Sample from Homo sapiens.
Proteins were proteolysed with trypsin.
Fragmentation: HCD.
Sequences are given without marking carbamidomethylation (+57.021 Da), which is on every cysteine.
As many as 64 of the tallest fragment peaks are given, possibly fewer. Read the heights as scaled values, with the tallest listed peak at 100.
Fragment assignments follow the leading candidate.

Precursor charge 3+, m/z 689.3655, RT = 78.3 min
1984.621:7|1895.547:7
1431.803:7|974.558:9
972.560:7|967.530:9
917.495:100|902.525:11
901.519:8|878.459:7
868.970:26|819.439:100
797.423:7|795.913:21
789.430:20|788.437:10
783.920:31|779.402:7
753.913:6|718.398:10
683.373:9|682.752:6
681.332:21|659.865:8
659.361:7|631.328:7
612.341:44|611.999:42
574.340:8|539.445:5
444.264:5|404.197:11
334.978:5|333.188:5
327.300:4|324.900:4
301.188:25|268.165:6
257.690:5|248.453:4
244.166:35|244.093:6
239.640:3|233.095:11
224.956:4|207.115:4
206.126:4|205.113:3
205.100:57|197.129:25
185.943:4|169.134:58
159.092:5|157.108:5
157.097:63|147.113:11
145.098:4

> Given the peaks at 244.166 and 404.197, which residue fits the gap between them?
Gap 160.031: cysteine (C) with carbamidomethylation, residue mass 160.031.

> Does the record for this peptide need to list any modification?
Modifications to report: none.

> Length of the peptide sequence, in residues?
Residue count: 18.

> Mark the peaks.
ion	m/z
y1	147.113
y2	244.166
y3	404.197
y5	631.328
y12^2	718.398
y13^2	783.920
y14^2	819.439
y15^2	868.970
y16^2	917.495
y16^3	611.999
b2	233.095
a2	205.100
int PV-CO	169.134
int PV	197.129
int PVA	268.165

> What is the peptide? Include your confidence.
TMPVAMALLRDVHNLCPK
Reliability: secure